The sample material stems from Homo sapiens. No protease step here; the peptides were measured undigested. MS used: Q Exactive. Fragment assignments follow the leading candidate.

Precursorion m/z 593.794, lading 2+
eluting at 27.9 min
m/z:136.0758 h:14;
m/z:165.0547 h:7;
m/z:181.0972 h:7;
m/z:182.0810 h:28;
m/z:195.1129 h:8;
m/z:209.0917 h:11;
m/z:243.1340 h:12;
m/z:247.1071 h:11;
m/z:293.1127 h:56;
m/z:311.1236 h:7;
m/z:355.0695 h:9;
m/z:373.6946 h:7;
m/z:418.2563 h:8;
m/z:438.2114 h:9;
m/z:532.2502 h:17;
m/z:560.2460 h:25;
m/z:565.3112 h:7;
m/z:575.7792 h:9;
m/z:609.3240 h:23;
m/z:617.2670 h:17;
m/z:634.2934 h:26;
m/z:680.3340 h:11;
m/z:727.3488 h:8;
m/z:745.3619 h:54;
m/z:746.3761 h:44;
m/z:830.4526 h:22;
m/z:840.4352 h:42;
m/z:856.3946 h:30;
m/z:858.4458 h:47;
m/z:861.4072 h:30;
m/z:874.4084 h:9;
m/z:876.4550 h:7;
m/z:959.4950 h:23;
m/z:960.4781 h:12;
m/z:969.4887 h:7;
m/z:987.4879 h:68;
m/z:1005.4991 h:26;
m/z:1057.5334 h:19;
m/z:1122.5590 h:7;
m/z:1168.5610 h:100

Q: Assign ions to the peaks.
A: [(987.4879, "b9-H2O"), (293.1127, "y2-H2O"), (745.3619, "b7-H2O"), (858.4458, "b8-H2O"), (746.3761, "y6"), (861.4072, "y7"), (182.0810, "y1"), (1005.4991, "b9"), (560.2460, "b5-H2O"), (609.3240, "y5"), (1057.5334, "y9"), (617.2670, "b6-H2O"), (136.0758, "imm Y"), (243.1340, "IE internal"), (960.4781, "y8"), (209.0917, "b2-H2O"), (438.2114, "DHGK internal"), (876.4550, "b8"), (311.1236, "y2"), (373.6946, "y6²⁺")]

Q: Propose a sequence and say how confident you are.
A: EPVDHGKIEY
ID confidence: almost certain, 99%